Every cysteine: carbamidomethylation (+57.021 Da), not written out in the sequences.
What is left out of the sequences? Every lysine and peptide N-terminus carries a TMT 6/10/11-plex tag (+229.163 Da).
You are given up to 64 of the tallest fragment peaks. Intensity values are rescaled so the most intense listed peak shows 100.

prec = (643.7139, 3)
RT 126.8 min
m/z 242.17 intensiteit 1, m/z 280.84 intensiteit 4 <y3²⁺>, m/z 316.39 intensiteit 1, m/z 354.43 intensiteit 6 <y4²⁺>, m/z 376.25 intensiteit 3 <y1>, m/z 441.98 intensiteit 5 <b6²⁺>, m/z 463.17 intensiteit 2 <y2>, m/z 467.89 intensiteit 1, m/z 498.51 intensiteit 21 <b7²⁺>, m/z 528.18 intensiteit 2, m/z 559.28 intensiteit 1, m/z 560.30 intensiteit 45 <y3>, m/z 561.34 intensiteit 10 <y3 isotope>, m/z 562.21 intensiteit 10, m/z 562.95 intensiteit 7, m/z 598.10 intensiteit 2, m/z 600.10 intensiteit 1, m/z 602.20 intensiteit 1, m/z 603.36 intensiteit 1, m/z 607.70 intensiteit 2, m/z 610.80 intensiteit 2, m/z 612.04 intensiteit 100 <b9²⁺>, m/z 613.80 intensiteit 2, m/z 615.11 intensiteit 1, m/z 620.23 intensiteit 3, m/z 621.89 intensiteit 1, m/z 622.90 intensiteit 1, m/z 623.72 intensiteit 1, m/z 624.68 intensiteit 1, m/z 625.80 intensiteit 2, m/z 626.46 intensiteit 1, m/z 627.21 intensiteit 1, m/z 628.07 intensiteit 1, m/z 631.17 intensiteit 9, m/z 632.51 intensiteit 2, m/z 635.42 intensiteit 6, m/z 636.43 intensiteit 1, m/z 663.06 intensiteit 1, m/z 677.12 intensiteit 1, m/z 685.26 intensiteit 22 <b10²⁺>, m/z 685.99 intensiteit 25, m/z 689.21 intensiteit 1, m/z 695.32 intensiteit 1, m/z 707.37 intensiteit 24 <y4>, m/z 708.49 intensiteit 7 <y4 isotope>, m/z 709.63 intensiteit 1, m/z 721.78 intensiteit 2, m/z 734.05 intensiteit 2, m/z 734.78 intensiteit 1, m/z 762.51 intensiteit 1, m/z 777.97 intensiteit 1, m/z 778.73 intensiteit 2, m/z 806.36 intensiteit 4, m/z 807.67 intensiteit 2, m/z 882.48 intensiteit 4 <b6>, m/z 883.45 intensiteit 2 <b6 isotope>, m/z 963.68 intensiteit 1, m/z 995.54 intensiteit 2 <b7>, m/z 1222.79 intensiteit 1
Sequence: AIYAYALQVFPSK (prob. 99%)
Modifications: only the fixed ones
Monoisotopic mass: 1928.1177 Da
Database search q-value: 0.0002
Protein match: Pre-mRNA-processing factor 6 (PRPF6, O94906)
Species: Homo sapiens
Stretches of unproven order: A1-A6, Q8-V9

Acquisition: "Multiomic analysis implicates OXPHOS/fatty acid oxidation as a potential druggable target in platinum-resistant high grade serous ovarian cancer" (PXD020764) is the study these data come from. Origin (species): Homo sapiens. Experimental condition: material: cells; health: high grade serous ovarian cancer; extract: acetyl-lysine peptide enrichment (acetylome); multiplexed conditions: cell line pairs (platinum-sensitive and resistant), carboplatin 8 h, 24 h or vehicle, plus bridge channel. Digestion of the proteins employed trypsin. Peptides were fragmented with CID and the spectra were recorded on Orbitrap Fusion. Low-resolution MS/MS; allow 0.5 m/z on fragment masses.